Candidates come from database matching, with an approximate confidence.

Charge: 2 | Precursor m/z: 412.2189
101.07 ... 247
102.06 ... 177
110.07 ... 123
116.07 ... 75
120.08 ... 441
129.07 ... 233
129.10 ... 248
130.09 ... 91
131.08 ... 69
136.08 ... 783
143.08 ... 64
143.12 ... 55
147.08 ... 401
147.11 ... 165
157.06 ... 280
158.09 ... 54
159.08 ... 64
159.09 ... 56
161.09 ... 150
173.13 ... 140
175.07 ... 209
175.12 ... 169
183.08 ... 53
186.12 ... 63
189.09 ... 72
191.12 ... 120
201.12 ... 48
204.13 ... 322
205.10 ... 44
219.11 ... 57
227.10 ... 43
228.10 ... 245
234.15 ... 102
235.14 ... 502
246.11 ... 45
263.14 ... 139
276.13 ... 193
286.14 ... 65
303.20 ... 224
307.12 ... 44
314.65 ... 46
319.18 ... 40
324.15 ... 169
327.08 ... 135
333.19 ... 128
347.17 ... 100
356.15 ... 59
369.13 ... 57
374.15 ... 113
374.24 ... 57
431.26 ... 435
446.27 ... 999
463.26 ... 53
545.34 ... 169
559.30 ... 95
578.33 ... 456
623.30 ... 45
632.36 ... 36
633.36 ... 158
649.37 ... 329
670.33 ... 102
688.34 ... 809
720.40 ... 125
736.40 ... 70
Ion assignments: 147.11 y1, 204.13 y2, 303.20 y3, 374.24 y4, 431.26 y5, 578.33 y6, 649.37 y7, 736.40 y8, 175.07 b2, 246.11 b3, 129.10 y1-18, 130.09 y1-17, 186.12 y2-18, 157.06 b2-18, 228.10 b3-18, 147.08 a2, 276.13 int AFG, 347.17 int AFGA, 120.08 immonium F
Proposed peptides: {"SSAFGAVGK": "99%"}
Modifications: none
Formula: C36H58N10O12
Calculated monoisotopic mass: 822.4236 Da
Mass error: -0.4 ppm
Intensity explained: 38%
Protein match: Glycosomal membrane protein, putative (Tb11.01.3370, Q383C6)
Location: 41-49
Precursor neutral mass: 822.423 Da

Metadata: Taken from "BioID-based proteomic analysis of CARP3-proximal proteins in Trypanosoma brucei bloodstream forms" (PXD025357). The biological source of the sample is Trypanosoma brucei. Sample details: material: cells; time: bloodstream form. Digestion of the proteins employed trypsin. The experiment used Q Exactive as its mass spectrometer. Fragment m/z values are singly charged equivalents where a charge could be assigned, and as recorded otherwise.